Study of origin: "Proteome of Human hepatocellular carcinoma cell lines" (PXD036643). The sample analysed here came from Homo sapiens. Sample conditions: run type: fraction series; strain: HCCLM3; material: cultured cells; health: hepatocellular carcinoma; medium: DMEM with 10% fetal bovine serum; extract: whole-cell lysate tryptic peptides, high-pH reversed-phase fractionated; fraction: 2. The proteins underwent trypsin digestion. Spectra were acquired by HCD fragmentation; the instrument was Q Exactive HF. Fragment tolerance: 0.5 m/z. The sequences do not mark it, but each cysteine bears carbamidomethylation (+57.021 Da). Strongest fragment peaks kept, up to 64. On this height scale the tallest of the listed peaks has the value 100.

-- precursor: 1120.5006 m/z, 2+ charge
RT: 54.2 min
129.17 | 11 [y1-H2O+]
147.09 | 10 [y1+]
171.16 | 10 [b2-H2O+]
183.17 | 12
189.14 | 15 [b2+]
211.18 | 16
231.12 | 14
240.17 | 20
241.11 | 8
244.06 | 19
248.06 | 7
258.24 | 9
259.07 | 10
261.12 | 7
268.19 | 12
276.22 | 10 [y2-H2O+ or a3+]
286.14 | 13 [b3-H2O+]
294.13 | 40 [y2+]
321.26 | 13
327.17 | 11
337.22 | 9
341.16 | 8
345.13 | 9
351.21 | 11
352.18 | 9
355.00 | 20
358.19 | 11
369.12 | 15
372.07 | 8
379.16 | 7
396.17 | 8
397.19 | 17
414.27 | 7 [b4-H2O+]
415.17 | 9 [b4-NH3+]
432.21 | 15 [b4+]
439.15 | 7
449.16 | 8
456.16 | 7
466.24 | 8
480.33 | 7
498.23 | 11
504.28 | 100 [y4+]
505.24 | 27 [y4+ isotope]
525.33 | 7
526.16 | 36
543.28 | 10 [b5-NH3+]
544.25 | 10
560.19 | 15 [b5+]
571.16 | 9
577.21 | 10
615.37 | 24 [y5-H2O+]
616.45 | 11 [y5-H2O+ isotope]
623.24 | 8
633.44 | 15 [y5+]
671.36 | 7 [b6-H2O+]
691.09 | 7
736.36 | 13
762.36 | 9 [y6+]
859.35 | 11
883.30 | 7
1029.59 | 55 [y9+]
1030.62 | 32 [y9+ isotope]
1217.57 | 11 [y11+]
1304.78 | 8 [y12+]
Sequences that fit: {"STDQQESCSSTPGLEEPLFK": "99%"}
Modified residues: only the fixed ones; Molecular formula: C93H146N24O38S; Backbone bonds with an ion: 11 of 19; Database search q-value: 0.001; Source protein: Golgin subfamily B member 1 (GOLGB1, Q14789); Location: 1250-1269; Species: Homo sapiens; Cleavage: one end was not made by the enzyme